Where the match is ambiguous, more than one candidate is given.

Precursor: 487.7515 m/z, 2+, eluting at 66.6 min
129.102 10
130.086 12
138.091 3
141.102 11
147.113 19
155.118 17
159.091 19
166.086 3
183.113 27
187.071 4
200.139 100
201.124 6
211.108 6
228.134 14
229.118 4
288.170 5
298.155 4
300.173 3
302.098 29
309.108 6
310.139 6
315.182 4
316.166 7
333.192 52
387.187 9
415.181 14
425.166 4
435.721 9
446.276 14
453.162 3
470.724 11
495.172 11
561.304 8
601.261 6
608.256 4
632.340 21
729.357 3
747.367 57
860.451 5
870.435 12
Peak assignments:
ion	m/z
y1 +K	147.113
y2 +W	333.192
y3 +I	446.276
y4 +D	561.304
y5 +A	632.340
y6 +D	747.367
y7 +L	860.451
b2 +NL	228.134
y1-H2O	129.102
y1-NH3	130.086
y2-H2O	315.182
y2-NH3	316.166
y6-H2O	729.357
b2-NH3	211.108
a2	200.139
internal DA	187.071
internal LD-CO	201.124
internal LD	229.118
internal IW	300.173
internal DAD	302.098
internal LDAD	415.181
imm. W	159.091
Rank 1: NLDADIWK
Conf.: 99%
Modified residues: none; Formula: C44H67N11O14; Precursor error: +1.6 ppm; Share of listed intensity explained: 73%; Bonds covered: 7 of 7; Residues the ladder does not order: none

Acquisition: Proteolysis: trypsin. MS instrument: Orbitrap Exploris 480 | fragmentation: HCD.